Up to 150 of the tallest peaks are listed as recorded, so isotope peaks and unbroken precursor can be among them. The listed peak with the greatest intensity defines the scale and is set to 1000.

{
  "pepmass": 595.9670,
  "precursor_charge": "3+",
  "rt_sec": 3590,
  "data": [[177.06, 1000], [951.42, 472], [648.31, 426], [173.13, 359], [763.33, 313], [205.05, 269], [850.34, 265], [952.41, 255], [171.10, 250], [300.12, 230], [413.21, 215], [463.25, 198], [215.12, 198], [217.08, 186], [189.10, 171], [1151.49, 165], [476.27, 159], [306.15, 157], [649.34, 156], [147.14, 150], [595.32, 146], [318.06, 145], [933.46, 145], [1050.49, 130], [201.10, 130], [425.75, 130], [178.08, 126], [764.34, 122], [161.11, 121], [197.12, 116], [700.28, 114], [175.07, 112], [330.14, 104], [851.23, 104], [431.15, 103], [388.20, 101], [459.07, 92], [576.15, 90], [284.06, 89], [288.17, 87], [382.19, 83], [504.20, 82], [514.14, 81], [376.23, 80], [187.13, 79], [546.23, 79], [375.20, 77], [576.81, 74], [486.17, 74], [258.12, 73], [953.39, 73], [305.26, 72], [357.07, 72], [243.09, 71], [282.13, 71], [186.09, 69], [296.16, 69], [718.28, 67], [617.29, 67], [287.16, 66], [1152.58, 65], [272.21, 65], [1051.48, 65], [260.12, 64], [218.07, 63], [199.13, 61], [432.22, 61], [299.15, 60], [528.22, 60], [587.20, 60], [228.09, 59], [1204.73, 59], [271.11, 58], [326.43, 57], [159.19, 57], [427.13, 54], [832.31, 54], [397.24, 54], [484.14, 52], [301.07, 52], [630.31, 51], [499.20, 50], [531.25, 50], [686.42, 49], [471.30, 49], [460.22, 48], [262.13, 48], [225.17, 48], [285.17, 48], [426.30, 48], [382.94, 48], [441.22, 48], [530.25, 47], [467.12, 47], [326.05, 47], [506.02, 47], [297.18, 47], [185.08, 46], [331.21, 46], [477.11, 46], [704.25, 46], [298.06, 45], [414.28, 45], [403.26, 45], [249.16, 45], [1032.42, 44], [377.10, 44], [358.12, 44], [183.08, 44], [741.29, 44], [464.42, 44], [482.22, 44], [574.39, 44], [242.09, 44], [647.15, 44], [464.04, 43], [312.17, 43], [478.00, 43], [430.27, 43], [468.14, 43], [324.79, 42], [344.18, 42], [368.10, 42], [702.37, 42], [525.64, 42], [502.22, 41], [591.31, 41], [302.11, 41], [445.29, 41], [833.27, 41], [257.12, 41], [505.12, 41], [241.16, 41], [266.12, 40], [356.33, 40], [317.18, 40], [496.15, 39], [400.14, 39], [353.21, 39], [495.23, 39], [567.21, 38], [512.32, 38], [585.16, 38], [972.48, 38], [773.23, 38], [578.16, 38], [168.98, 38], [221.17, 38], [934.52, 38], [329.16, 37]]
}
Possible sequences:
1. GFTSEITVTSN[+0.9840]GKSASAK | high, 98%
Mods: deamidation on N11
Elemental formula: C75H124N20O30
Precursor mass error: -0.0 ppm
Bond coverage: 12 of 17
Source protein: Phosphocarrier protein HPr (ptsH, P0AA06)
Position in protein: 28-45
Protein's organism: Escherichia coli
Precursor neutral mass: 1784.879 Da
Order not shown by the fragments: G1-F2, S4-I6, A15-A17
Peaks accounted for:
147.14	y1
177.06	a2
201.10	y2-NH3
205.05	b2
288.17	b3-H2O or y3-NH3
306.15	b3
318.06	y10 3+ or b6 2+
376.23	y4
382.19	y8 2+
425.75	y9 2+
463.25	y5
476.27	y10 2+
504.20	b5-H2O
576.15	y12 2+
591.31	y6
617.29	b6-H2O
630.31	y7-H2O
648.31	y7
649.34	y7 M+1
718.28	b7-H2O
763.33	y8
764.34	y8 M+1
850.34	y9
851.23	y9 M+1
933.46	y10-H2O
934.52	y10-H2O M+1
951.42	y10
952.41	y10 M+1
1050.49	y11
1051.48	y11 M+1
1151.49	y12
1152.58	y12 M+1

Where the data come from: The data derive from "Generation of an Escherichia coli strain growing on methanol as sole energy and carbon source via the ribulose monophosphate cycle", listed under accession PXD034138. The analysed material came from Escherichia coli. Sample details: material: cells. Proteins were proteolysed with trypsin. These spectra were measured on Orbitrap Fusion Lumos. MS2 resolution: low (0.5 m/z tolerance).